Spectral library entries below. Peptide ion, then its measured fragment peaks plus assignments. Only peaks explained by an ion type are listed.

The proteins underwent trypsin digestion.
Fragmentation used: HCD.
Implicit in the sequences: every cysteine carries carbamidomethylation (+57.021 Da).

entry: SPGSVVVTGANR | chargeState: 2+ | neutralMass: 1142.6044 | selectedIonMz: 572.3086
(87.056,32) (imm. N)
(157.097,62) (a2)
(175.119,63) (y1)
(185.092,41) (b2)
(214.118,24) (a3)
(224.103,23) (b3-H2O)
(242.114,32) (b3)
(311.136,33) (b4-H2O)
(329.145,22) (b4)
(410.204,18) (b5-H2O)
(417.221,18) (y4)
(428.215,14) (b5)
(518.268,46) (y5)
(617.338,84) (y6)
(716.406,100) (y7)
(815.474,29) (y8)
(959.521,36) (y10)
$$$$
Conf.: 99%

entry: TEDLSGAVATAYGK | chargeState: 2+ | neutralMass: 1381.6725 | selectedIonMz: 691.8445
(102.056,13) (imm. E)
(129.103,23) (y1-H2O)
(130.087,10) (y1-NH3)
(136.076,20) (imm. Y)
(147.113,21) (y1)
(171.113,13) (internal AV)
(186.125,6) (y2-H2O)
(187.109,5) (y2-NH3)
(201.124,21) (internal LS)
(203.103,73) (a2)
(204.135,21) (y2)
(213.087,7) (b2-H2O)
(216.098,8) (internal SGA)
(229.119,12) (internal DL)
(231.098,56) (b2)
(242.151,6) (internal AVA)
(245.077,8) (internal ED)
(315.168,6) (internal SGAV)
(328.116,10) (b3-H2O)
(346.125,100) (b3)
(367.199,28) (y3)
(438.235,13) (y4)
(441.198,5) (b4-H2O)
(539.285,21) (y5)
(610.323,30) (y6)
(709.386,17) (y7)
(780.428,8) (y8)
(837.446,29) (y9)
(924.483,40) (y10)
(1037.563,9) (y11)
(1152.582,12) (y12)
$$$$
Conf.: 99%